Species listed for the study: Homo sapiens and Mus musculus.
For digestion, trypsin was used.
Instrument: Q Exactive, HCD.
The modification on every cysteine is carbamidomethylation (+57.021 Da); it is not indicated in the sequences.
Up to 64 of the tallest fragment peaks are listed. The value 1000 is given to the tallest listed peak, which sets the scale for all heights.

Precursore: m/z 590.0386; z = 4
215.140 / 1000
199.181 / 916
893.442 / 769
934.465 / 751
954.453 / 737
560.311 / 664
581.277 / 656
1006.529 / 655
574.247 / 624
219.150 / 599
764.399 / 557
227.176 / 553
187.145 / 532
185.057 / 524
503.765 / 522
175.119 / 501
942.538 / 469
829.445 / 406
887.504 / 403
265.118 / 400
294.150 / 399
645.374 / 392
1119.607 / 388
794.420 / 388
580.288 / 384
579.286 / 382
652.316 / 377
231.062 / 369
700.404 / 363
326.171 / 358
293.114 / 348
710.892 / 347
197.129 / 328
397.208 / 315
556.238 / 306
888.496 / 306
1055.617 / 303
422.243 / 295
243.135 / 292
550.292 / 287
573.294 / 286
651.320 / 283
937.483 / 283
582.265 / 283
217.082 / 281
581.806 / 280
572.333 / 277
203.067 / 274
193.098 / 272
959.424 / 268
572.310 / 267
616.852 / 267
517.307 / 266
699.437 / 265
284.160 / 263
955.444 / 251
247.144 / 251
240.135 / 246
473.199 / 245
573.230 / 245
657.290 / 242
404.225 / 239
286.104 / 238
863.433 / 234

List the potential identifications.
DDKNTM[Oxidation]TDSTILLEDVQKM[Oxidation]K, probability 99%

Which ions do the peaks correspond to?
893.442: y7 | 934.465: y16-NH3++ | 560.311: y9++ | 1006.529: y8 | 574.247: b5 | 764.399: y6 | 503.765: y8++ | 829.445: y7-CH4SO | 294.150: y2 | 1119.607: y9 | 231.062: b2 | 700.404: y6-CH4SO | 710.892: y12++ | 556.238: b5-H2O | 1055.617: y9-CH4SO | 422.243: y3 | 203.067: a2 | 616.852: y10++ | 473.199: b4

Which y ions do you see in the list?
y2, y3, y6, y7, y8, y9, y10 and y12.

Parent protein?
Unconventional myosin-Va (MYO5A, Q9Y4I1, Homo sapiens), residues 1284 to 1303; number of other genes with the same peptide: 1.

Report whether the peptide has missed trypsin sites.
The count is 2, after K3 and K18.

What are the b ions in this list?
b2, b4 and b5.